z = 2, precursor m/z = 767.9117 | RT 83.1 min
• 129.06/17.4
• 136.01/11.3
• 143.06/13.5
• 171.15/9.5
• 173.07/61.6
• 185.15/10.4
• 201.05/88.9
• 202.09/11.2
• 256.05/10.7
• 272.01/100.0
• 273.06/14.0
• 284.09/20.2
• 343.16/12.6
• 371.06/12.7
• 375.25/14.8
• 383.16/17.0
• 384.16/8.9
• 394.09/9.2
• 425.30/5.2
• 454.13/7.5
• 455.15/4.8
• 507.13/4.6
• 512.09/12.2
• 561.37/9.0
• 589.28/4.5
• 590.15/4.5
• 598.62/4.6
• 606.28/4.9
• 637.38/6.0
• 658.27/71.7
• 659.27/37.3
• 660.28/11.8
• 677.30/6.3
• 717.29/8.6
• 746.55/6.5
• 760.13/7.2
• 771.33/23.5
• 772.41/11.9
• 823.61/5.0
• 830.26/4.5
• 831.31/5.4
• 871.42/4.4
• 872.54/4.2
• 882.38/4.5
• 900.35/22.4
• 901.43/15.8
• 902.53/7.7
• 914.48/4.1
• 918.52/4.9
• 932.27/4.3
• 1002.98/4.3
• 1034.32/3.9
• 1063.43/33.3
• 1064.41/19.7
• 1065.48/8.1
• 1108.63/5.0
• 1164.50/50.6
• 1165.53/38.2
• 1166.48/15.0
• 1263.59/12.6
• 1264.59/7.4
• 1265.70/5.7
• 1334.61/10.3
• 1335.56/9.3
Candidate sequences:
  SLAVTYELPWVEK | confident
Elemental formula: C73H111N15O21; Calculated mass: 1533.8079 Da; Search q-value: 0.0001; Residues the ladder does not order: S1-L2, V11-K13
Assignments:
m/z 129.06: y1-H2O
m/z 136.01: Y immonium
m/z 173.07: a2
m/z 201.05: b2
m/z 272.01: b3
m/z 343.16: a4
m/z 371.06: b4
m/z 375.25: y3
m/z 454.13: b5-H2O
m/z 561.37: y4
m/z 658.27: y5
m/z 659.27: y5 13C
m/z 771.33: y6
m/z 772.41: y6 13C
m/z 882.38: y7-H2O
m/z 900.35: y7
m/z 901.43: y7 13C
m/z 1063.43: y8
m/z 1064.41: y8 13C
m/z 1164.50: y9
m/z 1165.53: y9 13C
m/z 1263.59: y10
m/z 1264.59: y10 13C
m/z 1334.61: y11
m/z 1335.56: y11 13C

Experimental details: Taxonomy: Xenopus laevis. The proteins had been digested by trypsin. Spectra were acquired by HCD fragmentation; the instrument was Orbitrap Fusion. Fragment m/z values are accurate only to about 0.5.